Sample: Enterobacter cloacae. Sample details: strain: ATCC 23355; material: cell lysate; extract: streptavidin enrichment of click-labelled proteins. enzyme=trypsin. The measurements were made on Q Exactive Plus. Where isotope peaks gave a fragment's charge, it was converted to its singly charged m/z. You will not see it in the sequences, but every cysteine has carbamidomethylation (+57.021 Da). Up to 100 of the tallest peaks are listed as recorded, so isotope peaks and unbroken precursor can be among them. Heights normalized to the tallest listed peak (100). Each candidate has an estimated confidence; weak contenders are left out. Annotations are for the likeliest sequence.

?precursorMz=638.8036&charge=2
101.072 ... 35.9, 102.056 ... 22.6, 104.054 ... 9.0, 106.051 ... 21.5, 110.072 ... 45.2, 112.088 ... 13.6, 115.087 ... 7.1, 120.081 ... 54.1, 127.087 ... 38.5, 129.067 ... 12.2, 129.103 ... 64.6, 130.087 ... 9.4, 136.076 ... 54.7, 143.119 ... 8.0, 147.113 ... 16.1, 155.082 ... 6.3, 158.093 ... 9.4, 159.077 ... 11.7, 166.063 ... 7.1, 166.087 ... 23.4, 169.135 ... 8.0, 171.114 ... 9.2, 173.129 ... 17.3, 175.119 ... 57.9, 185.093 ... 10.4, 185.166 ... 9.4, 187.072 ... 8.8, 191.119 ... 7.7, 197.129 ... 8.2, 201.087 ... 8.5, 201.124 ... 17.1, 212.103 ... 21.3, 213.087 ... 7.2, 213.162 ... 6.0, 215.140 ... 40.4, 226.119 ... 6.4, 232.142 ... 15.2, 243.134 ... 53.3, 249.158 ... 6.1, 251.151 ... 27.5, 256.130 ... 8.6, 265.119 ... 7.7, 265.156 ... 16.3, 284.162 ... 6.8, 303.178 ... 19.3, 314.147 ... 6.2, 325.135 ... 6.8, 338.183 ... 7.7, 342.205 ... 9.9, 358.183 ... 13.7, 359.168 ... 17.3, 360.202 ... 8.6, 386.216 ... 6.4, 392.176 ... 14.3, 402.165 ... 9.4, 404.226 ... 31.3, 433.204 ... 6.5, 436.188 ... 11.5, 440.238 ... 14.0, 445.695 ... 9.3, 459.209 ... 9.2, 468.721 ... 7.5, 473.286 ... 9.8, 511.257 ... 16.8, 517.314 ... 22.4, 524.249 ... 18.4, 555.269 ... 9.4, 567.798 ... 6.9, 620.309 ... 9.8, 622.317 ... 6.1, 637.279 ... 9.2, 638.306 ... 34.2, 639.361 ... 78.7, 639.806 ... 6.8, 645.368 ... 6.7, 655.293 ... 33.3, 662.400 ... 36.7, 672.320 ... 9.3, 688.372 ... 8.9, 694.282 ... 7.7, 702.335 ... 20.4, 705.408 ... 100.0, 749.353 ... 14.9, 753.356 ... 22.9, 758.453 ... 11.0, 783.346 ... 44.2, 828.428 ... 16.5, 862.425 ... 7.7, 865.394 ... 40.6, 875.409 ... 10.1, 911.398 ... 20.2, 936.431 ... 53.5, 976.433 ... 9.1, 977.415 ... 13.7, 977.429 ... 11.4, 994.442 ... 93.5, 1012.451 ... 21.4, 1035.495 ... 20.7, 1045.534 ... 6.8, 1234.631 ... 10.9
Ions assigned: y1 (166.09), y2 (265.16), y5 (622.32), y6 (753.36), b2 (251.15), b3 (338.18), b5 (524.25), b6 (655.29), b7 (783.35), b7²⁺ (392.18), b8 (911.40), b9 (1012.45), b9-H2O (994.44), Imm-Q (101.07), Imm-E (102.06), Imm-M (104.05), Imm-H (110.07), Imm-F (120.08)
Interpretation: IHSGEMQQTVF
ID confidence: confident, 99%
Modified residues: none | Formula: C55H85N15O18S | Error: +0.7 ppm | Share of listed intensity explained: 27% | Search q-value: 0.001 | Peptide ends: one end was not made by the enzyme | Order not shown by the fragments: I1-H2, G4-E5